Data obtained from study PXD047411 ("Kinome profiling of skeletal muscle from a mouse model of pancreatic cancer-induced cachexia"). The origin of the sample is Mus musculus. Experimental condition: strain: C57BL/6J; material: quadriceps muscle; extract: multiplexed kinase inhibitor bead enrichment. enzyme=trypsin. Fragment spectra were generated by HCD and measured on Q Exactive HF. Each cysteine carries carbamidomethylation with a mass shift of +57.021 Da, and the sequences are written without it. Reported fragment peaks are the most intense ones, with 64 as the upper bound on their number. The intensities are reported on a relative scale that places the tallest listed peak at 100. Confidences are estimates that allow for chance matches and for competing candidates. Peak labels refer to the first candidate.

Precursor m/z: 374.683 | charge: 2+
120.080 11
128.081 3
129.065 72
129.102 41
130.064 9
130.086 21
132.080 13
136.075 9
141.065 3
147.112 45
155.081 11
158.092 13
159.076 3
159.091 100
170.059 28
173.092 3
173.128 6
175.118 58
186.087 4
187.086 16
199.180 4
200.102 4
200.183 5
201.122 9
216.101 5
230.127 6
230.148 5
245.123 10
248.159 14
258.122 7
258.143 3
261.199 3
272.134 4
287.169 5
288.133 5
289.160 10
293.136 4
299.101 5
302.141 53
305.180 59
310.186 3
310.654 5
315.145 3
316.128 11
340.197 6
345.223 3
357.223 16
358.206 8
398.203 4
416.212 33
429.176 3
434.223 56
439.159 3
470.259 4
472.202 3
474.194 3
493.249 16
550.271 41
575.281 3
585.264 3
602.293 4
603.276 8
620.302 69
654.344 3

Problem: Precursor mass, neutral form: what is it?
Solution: That works out to 747.351 Da: (m/z − 1.00728) × 2.

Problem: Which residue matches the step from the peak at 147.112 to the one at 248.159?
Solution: That is a gap of 101.047, so it matches threonine (T) (residue mass 101.048).

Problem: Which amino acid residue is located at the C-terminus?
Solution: Lysine, symbol K.

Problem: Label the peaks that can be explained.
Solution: imm. W = 159.091, b(2) = 129.065, y(5) = 620.302, y(3) = 305.180, y(4) = 434.223, y(5)-NH3++ = 302.141, y(1) = 147.112, y(1)-H2O = 129.102, y(4)-H2O = 416.212, y(1)-NH3 = 130.086, y(2) = 248.159, int(WE) = 316.128, y(5)-NH3 = 603.276, int(AW) = 258.122, int(AW-CO) = 230.127, y(2)-H2O = 230.148, int(WE-CO) = 288.133, y(5)++ = 310.654, y(3)-H2O = 287.169, y(5)-H2O = 602.293, int(WEGT) = 474.194, b(3) = 315.145, int(GT) = 159.076, int(GT-H2O) = 141.065

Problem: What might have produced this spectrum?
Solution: GAWEGTK
Conf.: good